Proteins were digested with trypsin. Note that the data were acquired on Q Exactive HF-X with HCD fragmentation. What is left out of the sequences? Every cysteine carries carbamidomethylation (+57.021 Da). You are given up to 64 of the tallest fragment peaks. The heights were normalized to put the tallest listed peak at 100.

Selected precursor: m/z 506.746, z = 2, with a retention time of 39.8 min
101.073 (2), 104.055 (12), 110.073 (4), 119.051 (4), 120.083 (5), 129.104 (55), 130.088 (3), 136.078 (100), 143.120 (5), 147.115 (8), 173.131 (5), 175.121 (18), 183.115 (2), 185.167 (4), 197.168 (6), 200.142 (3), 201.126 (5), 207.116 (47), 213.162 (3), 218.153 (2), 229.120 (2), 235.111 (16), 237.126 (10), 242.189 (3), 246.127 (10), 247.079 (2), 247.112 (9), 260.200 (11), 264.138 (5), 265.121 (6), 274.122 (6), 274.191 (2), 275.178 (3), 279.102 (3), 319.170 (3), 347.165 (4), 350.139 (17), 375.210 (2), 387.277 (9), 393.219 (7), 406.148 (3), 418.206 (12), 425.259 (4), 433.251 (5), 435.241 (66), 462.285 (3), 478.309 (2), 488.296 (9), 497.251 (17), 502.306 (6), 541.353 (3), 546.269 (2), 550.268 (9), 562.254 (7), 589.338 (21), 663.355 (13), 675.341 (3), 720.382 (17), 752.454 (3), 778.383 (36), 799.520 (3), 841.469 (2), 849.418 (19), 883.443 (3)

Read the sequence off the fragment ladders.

Precursor m/z 506.746, charge 2+, neutral mass 1011.477 Da.

We read the y series from the C-terminus, starting from water plus a proton (19.018):
y1 175.121: +156.103 = R
y3 435.241: +260.120 = maybe L/I + M(+15.99), or P + Y; order not shown
y4 550.268: +115.027 = D
y5 663.355: +113.087 = L/I
y6 778.383: +115.028 = D
y7 849.418: +71.035 = A
Intact peptide (MH+) less the final y ion: 163.07 = Y

The b ions, taken from the N-terminus, build up from a proton (1.007):
b2 235.111: +234.104 = maybe A + Y, or F + S, or H + P; order not shown
b3 350.139: +115.028 = D

Partial sequence: YADLD(260.120 Da)R. L is written for L/I.

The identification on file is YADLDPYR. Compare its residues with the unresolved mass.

Gap 260.120 -> PY (260.116)
The whole peptide comes to 1011.466 Da, against 1011.477 measured.

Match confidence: 99%
Peak assignments:
| m/z | ion |
|---|---|
| 136.08 | imm Y |
| 175.12 | y1 |
| 201.13 | internal DL-CO |
| 207.12 | a2 |
| 229.12 | internal DL |
| 235.11 | b2 |
| 350.14 | b3 |
| 435.24 | y3 |
| 550.27 | y4 |
| 663.36 | y5 |
| 778.38 | y6 |
| 849.42 | y7 |